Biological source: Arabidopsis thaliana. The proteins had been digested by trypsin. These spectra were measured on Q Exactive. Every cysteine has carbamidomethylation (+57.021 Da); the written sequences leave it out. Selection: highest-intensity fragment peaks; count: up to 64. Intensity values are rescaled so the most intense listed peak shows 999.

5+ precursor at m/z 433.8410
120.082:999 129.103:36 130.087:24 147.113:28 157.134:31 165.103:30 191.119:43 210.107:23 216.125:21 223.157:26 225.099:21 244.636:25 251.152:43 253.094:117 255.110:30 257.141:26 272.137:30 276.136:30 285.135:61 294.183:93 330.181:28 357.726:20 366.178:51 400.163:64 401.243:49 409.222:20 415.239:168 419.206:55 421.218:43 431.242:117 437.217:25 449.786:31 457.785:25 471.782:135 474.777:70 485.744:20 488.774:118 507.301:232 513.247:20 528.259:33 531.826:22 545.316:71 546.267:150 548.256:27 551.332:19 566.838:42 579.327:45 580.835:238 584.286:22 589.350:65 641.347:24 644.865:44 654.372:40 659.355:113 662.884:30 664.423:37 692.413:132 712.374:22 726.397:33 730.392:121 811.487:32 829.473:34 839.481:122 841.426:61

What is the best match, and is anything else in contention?
FDRPPLLHLAFQALDHFK (confidence 99%)

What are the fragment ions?
m/z 147.113: y1 +K
m/z 294.183: y2 +F
m/z 431.242: y3 +H
m/z 216.125: y3(2+)
m/z 546.267: y4 +D
m/z 659.355: y5 +L
m/z 330.181: y5(2+)
m/z 730.392: y6 +A
m/z 419.206: b3 +FDR
m/z 210.107: b3(2+)
m/z 726.397: b6 +PPL
m/z 839.481: b7 +L
m/z 488.774: b8(2+) +H
m/z 545.316: b9(2+) +L
m/z 580.835: b10(2+) +A
m/z 654.372: b11(2+) +F
m/z 129.103: y1-18
m/z 130.087: y1-17
m/z 528.259: y4-18
m/z 641.347: y5-18
m/z 841.426: y7-17
m/z 421.218: y7-17(2+)
m/z 811.487: a7
m/z 223.157: int. LH-28
m/z 225.099: int. DH-28
m/z 251.152: int. LH
m/z 253.094: int. DH
m/z 257.141: int. HF-28
m/z 272.137: int. DR
m/z 276.136: int. FQ
m/z 285.135: int. HF
m/z 366.178: int. LDH
m/z 400.163: int. DHF
m/z 437.217: int. ALDH
m/z 513.247: int. LDHF
m/z 120.082: imm. F